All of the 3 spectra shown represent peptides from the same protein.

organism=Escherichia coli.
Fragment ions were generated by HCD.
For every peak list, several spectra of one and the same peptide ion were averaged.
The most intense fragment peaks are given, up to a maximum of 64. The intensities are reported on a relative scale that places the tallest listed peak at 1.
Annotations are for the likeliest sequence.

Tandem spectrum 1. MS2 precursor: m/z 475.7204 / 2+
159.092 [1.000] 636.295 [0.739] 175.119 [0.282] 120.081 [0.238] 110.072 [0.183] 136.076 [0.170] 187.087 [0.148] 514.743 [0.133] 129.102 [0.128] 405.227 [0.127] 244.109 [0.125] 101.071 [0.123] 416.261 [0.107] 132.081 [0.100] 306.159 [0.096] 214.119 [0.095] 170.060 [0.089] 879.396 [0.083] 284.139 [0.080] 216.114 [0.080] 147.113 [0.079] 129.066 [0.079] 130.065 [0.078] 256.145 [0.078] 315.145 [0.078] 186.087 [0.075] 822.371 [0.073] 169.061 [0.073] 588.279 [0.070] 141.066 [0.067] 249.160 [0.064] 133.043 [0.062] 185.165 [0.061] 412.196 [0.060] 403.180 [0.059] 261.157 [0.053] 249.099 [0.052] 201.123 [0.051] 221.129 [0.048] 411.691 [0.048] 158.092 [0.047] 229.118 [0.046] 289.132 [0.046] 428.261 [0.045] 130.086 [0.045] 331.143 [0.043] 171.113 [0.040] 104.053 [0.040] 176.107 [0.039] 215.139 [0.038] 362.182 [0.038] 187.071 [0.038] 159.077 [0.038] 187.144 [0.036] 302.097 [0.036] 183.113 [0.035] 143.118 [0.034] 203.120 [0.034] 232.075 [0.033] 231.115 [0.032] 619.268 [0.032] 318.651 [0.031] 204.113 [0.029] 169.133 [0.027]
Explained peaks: a2 101.071; immonium M 104.053; b2 129.066; immonium C(cam) 133.043; int AV-CO 143.118; y1-NH3 158.092; immonium W 159.092; int AV 171.113; y1 175.119; int VM-CO 203.120; int GW-CO 216.114; int VM 231.115; int C(+57.02)A 232.075; int GW 244.109; y2-NH3 289.132; y2 306.159; b3 315.145; y5++ 318.651; int C(+57.02)AV 331.143; y6-NH3++ 403.180; y3 405.227; y6++ 411.691; y5-NH3 619.268; y5 636.295; y6 822.371; y7 879.396
Candidates:
1) AGWC(+57.02)AVMR (very high, 99%)

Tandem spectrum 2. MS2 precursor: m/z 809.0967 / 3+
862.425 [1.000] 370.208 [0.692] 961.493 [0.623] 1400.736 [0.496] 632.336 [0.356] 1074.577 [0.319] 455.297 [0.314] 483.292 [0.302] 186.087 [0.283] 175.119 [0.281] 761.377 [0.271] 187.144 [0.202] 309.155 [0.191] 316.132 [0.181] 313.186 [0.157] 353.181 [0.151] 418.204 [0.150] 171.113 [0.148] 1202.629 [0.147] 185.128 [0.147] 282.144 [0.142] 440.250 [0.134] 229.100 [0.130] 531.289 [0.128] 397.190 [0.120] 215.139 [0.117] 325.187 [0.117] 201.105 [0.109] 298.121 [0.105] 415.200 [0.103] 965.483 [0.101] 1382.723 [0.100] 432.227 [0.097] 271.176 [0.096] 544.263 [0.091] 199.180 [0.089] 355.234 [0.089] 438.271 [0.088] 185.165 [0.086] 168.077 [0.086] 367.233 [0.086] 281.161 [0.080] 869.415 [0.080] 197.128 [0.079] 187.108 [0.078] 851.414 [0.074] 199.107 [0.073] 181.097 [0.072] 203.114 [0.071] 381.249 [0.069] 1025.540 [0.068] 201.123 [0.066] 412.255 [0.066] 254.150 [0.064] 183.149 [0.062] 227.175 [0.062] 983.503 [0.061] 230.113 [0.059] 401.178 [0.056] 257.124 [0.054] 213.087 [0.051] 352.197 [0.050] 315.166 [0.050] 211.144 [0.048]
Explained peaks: int GL 171.113; y1 175.119; int PT-H2O 181.097; int LP-CO 183.149; b2 185.128; int QG 186.087; int SV 187.108; int TL-CO 187.144; int TL-H2O 197.128; int PT 199.107; int PM-CO 201.105; int VT 201.123; int LP 211.144; int TL 215.139; int PM 229.100; int TQ 230.113; int PMS-H2O 298.121; b3 313.186; int SVQ 315.166; int PMS 316.132; int VQP 325.187; b4-H2O 352.197; b4-NH3 353.181; b4 370.208; y3-NH3 401.178; int IQGL 412.255; int PMSV 415.200; y3 418.204; int PTQL 440.250; a5 455.297; b5 483.292; y4 531.289; y5 632.336; y6 761.377; y7 862.425; y8 961.493; b10 1025.540; y9 1074.577; y10 1202.629; y12-H2O 1382.723; y12 1400.736
Candidates:
1) AIQGLPMSVQPTQLVTETLNER (very high, 99%)

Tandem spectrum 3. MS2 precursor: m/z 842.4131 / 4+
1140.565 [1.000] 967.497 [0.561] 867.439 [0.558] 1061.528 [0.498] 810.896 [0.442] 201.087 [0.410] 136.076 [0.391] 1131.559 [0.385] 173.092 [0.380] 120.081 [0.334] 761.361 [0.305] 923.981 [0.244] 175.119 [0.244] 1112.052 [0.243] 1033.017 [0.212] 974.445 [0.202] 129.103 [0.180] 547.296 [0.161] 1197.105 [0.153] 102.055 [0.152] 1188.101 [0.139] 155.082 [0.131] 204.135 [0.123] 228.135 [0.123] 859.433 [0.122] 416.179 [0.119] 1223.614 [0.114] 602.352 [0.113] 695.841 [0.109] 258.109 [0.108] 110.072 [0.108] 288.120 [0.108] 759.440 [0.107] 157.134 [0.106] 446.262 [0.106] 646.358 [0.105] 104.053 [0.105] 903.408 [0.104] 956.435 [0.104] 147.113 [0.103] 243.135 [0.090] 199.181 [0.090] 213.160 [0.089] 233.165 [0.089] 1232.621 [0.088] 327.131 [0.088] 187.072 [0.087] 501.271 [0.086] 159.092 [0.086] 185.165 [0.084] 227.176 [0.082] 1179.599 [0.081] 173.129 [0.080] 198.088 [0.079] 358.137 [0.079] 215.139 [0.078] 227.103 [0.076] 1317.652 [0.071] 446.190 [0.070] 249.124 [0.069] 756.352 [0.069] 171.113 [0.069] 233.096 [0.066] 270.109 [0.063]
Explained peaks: immonium E 102.055; immonium M 104.053; immonium W 159.092; int IG 171.113; a2 173.092; y1 175.119; int LV-CO 185.165; int GE 187.072; int IL-CO 199.181; b2 201.087; int LV 213.160; int IL 227.176; int VQ 228.135; int GEA 258.109; b3-H2O 270.109; b3 288.120; b4-H2O 327.131; b5 416.179; y4 547.296; y11++ 695.841; b9-H2O 756.352; y12++ 761.361; y13++ 810.896; y14++ 867.439; b10 903.408; y15++ 923.981; b11-H2O 956.435; y16++ 967.497; b11 974.445; y17++ 1033.017; y18++ 1061.528; y19++ 1112.052; y20-H2O++ 1131.559; y20++ 1140.565; y21-H2O++ 1188.101; y21++ 1197.105; y22-H2O++ 1223.614; y22++ 1232.621
Candidates:
1) AESGALSTGEAIGTGMSILVMVVQSWEDESRR (very high, 99%)

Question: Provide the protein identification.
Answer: Chromosome partition protein MukB (mukB, P22523).

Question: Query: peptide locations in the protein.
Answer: AIQGLPMSVQPTQLVTETLNER (122-143), AGWCAVMR (1115-1122), AESGALSTGEAIGTGMSILVMVVQSWEDESRR (1360-1391).

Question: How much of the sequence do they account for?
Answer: 62 out of 1486 residues (4%).